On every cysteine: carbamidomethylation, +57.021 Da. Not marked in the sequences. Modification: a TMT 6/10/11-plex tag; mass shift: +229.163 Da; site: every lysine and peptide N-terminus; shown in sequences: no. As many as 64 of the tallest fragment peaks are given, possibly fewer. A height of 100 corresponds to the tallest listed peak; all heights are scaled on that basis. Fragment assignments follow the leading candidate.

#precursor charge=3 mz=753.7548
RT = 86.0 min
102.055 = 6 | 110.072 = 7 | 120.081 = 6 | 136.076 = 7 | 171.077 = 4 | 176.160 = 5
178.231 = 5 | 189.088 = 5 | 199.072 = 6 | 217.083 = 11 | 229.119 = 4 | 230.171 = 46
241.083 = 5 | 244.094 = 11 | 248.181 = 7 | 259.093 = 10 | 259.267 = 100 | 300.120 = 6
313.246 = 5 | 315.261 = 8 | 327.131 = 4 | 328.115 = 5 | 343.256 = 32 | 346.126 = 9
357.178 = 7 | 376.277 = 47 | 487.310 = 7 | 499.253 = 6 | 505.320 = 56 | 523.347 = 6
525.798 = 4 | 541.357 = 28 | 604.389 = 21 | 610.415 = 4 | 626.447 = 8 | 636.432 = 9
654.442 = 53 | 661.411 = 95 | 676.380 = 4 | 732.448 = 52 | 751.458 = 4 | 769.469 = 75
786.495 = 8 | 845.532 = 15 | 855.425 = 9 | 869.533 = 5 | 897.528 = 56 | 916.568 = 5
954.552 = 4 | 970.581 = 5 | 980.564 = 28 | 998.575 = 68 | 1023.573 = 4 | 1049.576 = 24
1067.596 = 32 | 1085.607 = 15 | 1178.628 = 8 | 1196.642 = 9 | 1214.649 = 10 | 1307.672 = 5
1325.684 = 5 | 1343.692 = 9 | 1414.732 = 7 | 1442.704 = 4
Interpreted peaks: {"102.055": "imm E", "171.077": "internal-TS-H2O", "189.088": "internal-TS", "199.072": "internal-SE-H2O", "217.083": "internal-SE", "229.119": "internal-ID", "230.171": "tag ion", "241.083": "internal-EE-H2O", "244.094": "internal-DQ", "259.093": "internal-EE", "315.261": "a(1)", "328.115": "internal-SEE-H2O", "343.256": "b(1)", "346.126": "internal-SEE", "357.178": "internal-IDQ", "376.277": "y(1)", "487.310": "y(2)-H2O", "505.320": "y(2)", "523.347": "b(3)-H2O", "541.357": "b(3)", "604.389": "y(3)", "626.447": "a(4)", "636.432": "b(4)-H2O", "654.442": "b(4)", "661.411": "y(4)", "732.448": "y(5)", "751.458": "b(5)-H2O", "769.469": "b(5)", "845.532": "y(6)", "869.533": "a(6)", "897.528": "b(6)", "916.568": "y(7)", "970.581": "a(7)", "980.564": "b(7)-H2O", "998.575": "b(7)", "1067.596": "b(8)-H2O", "1085.607": "b(8)", "1196.642": "b(9)-H2O", "1214.649": "b(9)", "1325.684": "b(10)-H2O", "1343.692": "b(10)", "1414.732": "b(11)"}
Suggested sequence: LPTIDQTSEEALAGVEK (confident)
PTMs: only the fixed ones | Error: +0.6 ppm | Protein match: Transketolase (tkt, P45694) | Location: 523-539

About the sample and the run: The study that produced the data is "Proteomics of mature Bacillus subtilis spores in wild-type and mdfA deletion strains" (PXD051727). Sample organism: Bacillus subtilis PY79. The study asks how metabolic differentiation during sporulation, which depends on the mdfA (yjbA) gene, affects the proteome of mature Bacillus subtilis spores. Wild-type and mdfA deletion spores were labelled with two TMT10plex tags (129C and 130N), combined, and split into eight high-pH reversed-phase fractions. Recorded for this sample: strain: PY79; material: mature spores; extract: high pH reversed-phase peptide fraction; fraction: 3. The peptides come from proteins digested with trypsin. MS instrument: Orbitrap Fusion.